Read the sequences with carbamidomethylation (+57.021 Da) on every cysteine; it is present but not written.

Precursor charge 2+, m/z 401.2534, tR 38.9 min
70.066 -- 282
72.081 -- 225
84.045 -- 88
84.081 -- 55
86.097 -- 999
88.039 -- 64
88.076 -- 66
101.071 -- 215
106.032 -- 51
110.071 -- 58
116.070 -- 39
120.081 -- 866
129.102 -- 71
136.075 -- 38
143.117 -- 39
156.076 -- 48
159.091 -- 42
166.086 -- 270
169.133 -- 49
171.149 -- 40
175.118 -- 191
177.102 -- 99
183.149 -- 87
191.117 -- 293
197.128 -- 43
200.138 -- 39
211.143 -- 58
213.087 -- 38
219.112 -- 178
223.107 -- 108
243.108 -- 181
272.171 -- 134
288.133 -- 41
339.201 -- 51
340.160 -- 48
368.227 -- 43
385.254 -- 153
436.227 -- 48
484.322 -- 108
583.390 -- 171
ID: AFVVPIR
Chance of being right: 0.95
Modified residues: none; Molecular formula: C39H64N10O8; Mass error: +1.7 ppm; Intensity explained: 66%; Stretches of unproven order: A1-F2, P5-I6
Assignments: 175.12 is y1 | 385.25 is y3 | 484.32 is y4 | 583.39 is y5 | 219.11 is b2 | 368.23 is y3-NH3 | 191.12 is a2 | 169.13 is internal VP-CO | 183.15 is internal PI-CO | 197.13 is internal VP | 211.14 is internal PI | 70.07 is immonium P | 72.08 is immonium V | 86.10 is immonium L/I | 120.08 is immonium F

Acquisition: The sample: material: liver. Protease for the digest: trypsin. Fragmentation by HCD.